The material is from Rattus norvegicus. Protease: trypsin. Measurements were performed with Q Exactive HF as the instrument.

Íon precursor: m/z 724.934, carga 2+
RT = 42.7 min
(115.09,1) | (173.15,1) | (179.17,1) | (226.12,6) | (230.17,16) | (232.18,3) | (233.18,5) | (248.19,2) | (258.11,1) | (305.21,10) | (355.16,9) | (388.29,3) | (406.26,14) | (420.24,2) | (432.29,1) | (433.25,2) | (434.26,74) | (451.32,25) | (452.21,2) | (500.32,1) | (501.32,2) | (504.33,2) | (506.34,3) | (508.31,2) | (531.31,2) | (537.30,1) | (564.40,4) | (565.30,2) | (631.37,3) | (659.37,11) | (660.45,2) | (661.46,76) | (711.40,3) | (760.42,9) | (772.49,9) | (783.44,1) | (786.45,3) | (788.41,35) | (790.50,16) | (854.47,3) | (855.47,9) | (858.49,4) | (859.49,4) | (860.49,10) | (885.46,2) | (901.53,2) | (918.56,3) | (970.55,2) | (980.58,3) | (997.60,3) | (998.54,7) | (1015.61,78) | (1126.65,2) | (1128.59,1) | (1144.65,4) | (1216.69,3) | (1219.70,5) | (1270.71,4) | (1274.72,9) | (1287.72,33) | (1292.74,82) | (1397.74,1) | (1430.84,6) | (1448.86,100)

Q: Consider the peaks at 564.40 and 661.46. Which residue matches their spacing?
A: The distance between the peaks is 97.06, which fits the residue mass of proline (P), 97.05.

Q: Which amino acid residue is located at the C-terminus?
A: That is lysine (K).

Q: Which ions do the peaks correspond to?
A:
1448.86: precursor
1015.61: y6
661.46: y3
434.26: b1
788.41: b4
451.32: y1
790.50: y4
406.26: a1
659.37: b3
305.21: cleaved tag
772.49: y4-H2O
355.16: int. PQE
760.42: a4
998.54: b6
226.12: int. PQ
564.40: y2
631.37: a3
918.56: y5
997.60: y6-H2O
565.30: int. PQEPL
970.55: a6
885.46: b5
531.31: b2
508.31: y6²⁺
452.21: int. PQEP
901.53: y5-NH3
258.11: int. QE

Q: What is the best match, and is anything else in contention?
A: (tmtpro)-EPQEPLK(tmtpro) [secure, 99%]